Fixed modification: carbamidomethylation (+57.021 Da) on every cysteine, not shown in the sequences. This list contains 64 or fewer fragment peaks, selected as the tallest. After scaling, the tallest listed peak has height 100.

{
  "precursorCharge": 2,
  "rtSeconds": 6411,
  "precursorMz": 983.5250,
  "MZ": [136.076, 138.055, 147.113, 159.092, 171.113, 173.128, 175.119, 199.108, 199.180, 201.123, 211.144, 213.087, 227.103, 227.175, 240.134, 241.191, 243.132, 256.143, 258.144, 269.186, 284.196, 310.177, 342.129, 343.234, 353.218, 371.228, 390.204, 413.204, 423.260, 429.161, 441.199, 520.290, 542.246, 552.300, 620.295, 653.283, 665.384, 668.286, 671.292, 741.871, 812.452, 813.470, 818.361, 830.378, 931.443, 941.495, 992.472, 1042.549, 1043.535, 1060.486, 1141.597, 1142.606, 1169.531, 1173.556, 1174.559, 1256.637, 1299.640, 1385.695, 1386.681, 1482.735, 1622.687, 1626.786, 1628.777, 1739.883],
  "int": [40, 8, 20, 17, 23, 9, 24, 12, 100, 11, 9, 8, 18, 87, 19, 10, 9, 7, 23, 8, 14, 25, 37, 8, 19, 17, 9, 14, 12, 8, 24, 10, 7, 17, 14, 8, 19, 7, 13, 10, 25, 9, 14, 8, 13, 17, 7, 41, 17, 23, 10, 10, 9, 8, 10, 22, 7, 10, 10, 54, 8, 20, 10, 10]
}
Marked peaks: 147.113 (y1), 310.177 (y2), 423.260 (y3), 552.300 (y4), 665.384 (y5), 812.452 (y6), 941.495 (y7), 1042.549 (y8), 1256.637 (y10), 1385.695 (y11), 1482.735 (y12), 741.871 (y12(2+)), 1626.786 (y14), 1739.883 (y15), 227.175 (b2), 199.180 (a2), 171.113 (LG internal), 173.128 (VT-28 internal), 199.108 (PE-28 internal), 201.123 (VT internal), 227.103 (PE internal), 240.134 (LGS-18 internal), 243.132 (LE internal), 258.144 (LGS internal), 284.196 (ILG internal), 342.129 (PED internal), 371.228 (ILGS internal), 390.204 (EFL internal), 429.161 (SPED internal), 441.199 (PEDV internal), 542.246 (PEDVT internal), 136.076 (imm(Y))
Proposed peptides:
#1 IILGSPEDVTEFLEIYK (confidence 0.99)
Modifications: none; Elemental formula: C92H144N18O29; Mass error: +0.4 ppm; Bond coverage: 13 of 16; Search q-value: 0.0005; Observed mass: 1965.035 Da; Order taken from the database: G4-S5, D8-V9

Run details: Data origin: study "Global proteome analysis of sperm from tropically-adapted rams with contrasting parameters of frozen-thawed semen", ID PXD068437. Material from Ovis aries was analysed. Sample details: strain: hair sheep. Cleaved with trypsin. Measurements were performed with Q Exactive Plus as the instrument.